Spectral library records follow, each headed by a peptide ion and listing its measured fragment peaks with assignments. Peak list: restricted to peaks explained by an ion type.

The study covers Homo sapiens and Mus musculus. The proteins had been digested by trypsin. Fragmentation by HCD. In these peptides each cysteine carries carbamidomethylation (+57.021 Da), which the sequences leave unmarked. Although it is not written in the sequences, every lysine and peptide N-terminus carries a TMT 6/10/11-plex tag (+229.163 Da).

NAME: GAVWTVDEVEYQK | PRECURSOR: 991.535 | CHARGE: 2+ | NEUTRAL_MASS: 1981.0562
mz;Relative intensity;annotation
136.08;10;imm Y
230.17;100;whole tag
287.19;12;b1
330.23;23;a2
358.23;68;b2
376.27;46;y1
429.30;25;a3
457.30;69;b3
504.33;26;y2
643.37;23;b4
667.39;22;y3
744.42;18;b5
796.43;14;y4
843.49;8;b6
895.51;12;y5
958.52;16;b7
1024.55;14;y6
1087.56;15;b8
1139.57;13;y7
1186.64;7;b9
1315.68;9;b10
END
Certainty: firm, 99%

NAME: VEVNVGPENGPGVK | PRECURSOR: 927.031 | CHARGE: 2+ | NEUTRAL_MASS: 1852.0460
mz;Relative intensity;annotation
230.17;100;whole tag
301.24;38;a1
329.24;47;b1
376.28;53;y1
430.29;14;a2
458.28;71;b2
475.34;10;y2
529.35;12;a3
557.35;28;b3
629.42;32;y4
643.39;8;a4
671.39;68;b4
686.44;29;y5
742.46;14;a5
770.46;24;b5
800.48;13;y6
827.48;18;b6
1026.57;12;y8
1027.57;13;y8 M+1
1066.57;6;y9-17
1067.57;6;y9-17 M+1
1083.60;20;y9
END
Certainty: firm, 99%

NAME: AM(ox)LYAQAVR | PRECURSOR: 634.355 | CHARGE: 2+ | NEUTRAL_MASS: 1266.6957
mz;Relative intensity;annotation
136.07;4;imm Y
158.09;3;y1-17
175.12;15;y1
230.17;29;whole tag
257.16;3;y2-17
273.21;8;a1
301.21;6;b1
497.33;4;b3-64
544.32;3;y5
561.32;3;b3
602.35;100;prec-64^2
660.39;8;b4-64
707.38;2;y6
731.42;5;b5-64
820.46;3;y7
859.49;5;b6-64
903.50;7;y8-64
930.52;5;b7-64
END
Certainty: firm, 99%

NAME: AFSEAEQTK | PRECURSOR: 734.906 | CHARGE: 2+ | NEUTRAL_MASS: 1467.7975
mz;Relative intensity;annotation
230.17;100;whole tag
273.21;21;a1
301.21;38;b1
376.28;26;y1
420.28;7;a2
448.28;20;b2
477.32;21;y2
507.32;5;a3
535.31;10;b3
605.38;18;y3
636.36;11;a4
664.35;22;b4
725.90;10;prec-18^2
805.46;18;y5
836.43;6;a6
864.43;21;b6
934.50;6;y6
992.49;14;b7
1021.54;11;y7
1093.53;7;b8
1168.60;12;y8
END
Certainty: firm, 99%

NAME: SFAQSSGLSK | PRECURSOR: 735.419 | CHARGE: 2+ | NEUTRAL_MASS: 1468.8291
mz;Relative intensity;annotation
230.17;100;whole tag
289.21;7;a1
317.20;19;b1
376.27;29;y1
436.27;8;a2
463.31;20;y2
464.27;18;b2
535.31;15;b3
633.41;10;y4
663.37;10;b4
720.44;8;y5
726.91;8;prec-17^2
750.40;6;b5
807.47;8;y6
894.44;5;b7
1006.57;5;y8
END
Certainty: firm, 99%

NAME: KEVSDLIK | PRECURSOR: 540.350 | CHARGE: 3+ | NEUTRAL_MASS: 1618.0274
mz;Relative intensity;annotation
230.17;32;whole tag
294.22;6;b1^2
358.74;37;b2^2
376.28;37;y1
408.27;14;b3^2
451.79;8;b4^2
489.36;18;y2
509.30;100;b5^2
534.35;11;prec-18^3
565.84;29;b6^2
602.44;29;y3
622.39;14;b7^2
717.47;8;y4
804.50;15;y5
903.57;6;y6
1017.60;10;b5
1032.61;4;y7
1130.68;5;b6
1243.76;4;b7
END
Certainty: firm, 99%